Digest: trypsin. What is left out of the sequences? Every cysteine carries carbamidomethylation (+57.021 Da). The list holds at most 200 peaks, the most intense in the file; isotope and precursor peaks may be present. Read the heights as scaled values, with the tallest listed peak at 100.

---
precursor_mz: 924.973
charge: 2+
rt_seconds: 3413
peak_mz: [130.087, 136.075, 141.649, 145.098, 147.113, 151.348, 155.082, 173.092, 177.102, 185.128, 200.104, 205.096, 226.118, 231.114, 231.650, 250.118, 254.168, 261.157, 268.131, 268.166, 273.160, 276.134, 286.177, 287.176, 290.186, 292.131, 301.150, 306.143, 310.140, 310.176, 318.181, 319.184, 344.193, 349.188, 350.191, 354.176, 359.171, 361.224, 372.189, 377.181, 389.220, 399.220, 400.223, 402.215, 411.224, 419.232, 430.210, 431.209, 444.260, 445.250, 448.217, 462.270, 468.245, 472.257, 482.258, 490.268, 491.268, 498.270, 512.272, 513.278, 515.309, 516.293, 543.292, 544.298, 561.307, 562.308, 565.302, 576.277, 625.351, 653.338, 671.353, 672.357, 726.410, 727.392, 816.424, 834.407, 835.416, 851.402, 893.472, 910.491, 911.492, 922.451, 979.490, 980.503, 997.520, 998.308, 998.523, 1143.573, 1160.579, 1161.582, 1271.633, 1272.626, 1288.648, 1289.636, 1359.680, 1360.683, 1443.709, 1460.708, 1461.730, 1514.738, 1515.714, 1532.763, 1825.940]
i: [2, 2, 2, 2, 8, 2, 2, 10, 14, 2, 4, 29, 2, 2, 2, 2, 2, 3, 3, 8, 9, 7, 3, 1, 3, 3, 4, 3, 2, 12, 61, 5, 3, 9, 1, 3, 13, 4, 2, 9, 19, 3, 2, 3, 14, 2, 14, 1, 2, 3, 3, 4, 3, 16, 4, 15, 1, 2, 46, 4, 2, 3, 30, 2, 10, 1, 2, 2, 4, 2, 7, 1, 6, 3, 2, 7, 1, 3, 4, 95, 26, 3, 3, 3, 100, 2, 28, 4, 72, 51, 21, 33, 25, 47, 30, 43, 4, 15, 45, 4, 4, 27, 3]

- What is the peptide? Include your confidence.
  GFIATAQYSPSTITTYK - 99%

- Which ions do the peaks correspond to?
  997.52	y9
910.49	y8
1160.58	y10
318.18	b3
1161.58	y10 13C
512.27	y4
1360.68	y12 13C
1359.68	y12
543.29	b6-H2O
205.10	b2
998.52	y9 13C
911.49	y8 13C
1288.65	y11
1271.63	y11-NH3
389.22	b4
472.26	b5-H2O
490.27	b5
1460.71	y13
411.22	y3
177.10	a2
310.18	y2
173.09	int AT
561.31	b6
147.11	y1
268.17	int IAT-H2O
834.41	b8-H2O
671.35	b7-H2O
726.41	y6
319.18	b3 13C
625.35	y5
200.10	int AQ
1443.71	y13-NH3
462.27	a5
513.28	y4 13C
1143.57	y10-NH3
301.15	int TAQ
893.47	y8-NH3
361.22	a4
1514.74	y14-NH3
286.18	int IAT
292.13	int QY
290.19	a3
372.19	int ATAQ
544.30	b6-H2O 13C
155.08	int AT-H2O
136.08	immonium Y
130.09	y1-NH3
185.13	int IA
145.10	int AT-CO
562.31	b6 13C
835.42	b8-H2O 13C
672.36	b7-H2O 13C
491.27	b5 13C

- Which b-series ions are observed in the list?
  b2, b3, b4, b5 and b6.

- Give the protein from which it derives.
  6-phosphogluconolactonase (SMACR_07732, A0A8S8ZMK4), residues 120 to 136.

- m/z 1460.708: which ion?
  Peak m/z 1460.708 -> y13: the last 13 residues (TAQYSPSTITTYK), charge 1+.

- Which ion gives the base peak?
  It is y9 at m/z 997.520: the last 9 residues (SPSTITTYK), charge 1+.